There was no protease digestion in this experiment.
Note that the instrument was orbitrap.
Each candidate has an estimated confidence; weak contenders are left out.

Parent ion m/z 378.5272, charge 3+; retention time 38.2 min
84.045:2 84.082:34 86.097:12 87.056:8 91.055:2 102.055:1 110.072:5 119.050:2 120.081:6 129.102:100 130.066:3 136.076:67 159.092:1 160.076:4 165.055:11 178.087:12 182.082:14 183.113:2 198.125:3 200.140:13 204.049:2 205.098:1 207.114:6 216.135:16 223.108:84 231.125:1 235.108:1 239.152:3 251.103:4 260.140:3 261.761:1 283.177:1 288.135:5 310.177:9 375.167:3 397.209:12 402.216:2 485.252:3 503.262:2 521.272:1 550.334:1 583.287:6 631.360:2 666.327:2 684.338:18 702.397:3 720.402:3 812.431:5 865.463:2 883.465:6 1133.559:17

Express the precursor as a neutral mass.
By the relation M = (m/z − 1.00728) × 3, M is 1132.560 Da.

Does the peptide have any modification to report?
No, none to report.

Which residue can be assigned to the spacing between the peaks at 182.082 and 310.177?
Gap of 128.095 observed, consistent with residue mass 128.095 for lysine (K).

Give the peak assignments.
84.082 [immonium K-NH3], 136.076 [immonium Y], 159.092 [immonium W], 182.082 [y1], 198.125 [int. SK-H2O], 200.140 [int. AK], 207.114 [int. YA-CO], 216.135 [int. SK], 223.108 [a2], 235.108 [int. YA], 251.103 [b2], 260.140 [int. TW-CO], 288.135 [int. TW], 310.177 [y2], 375.167 [int. TWS], 397.209 [y3], 402.216 [int. WSK], 503.262 [int. KTWS], 583.287 [y4], 666.327 [y5-H2O], 684.338 [y5], 812.431 [y6], 865.463 [y7-H2O], 883.465 [y7], 1133.559 [precursor]

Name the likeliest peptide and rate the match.
SYAKTWSKY, 99%

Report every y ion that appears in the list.
y1, y2, y3, y4, y5, y6 and y7.

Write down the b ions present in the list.
b2.

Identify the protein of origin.
Rho GTPase-activating protein 29 (ARHGAP29, Q52LW3), residues 210 to 218.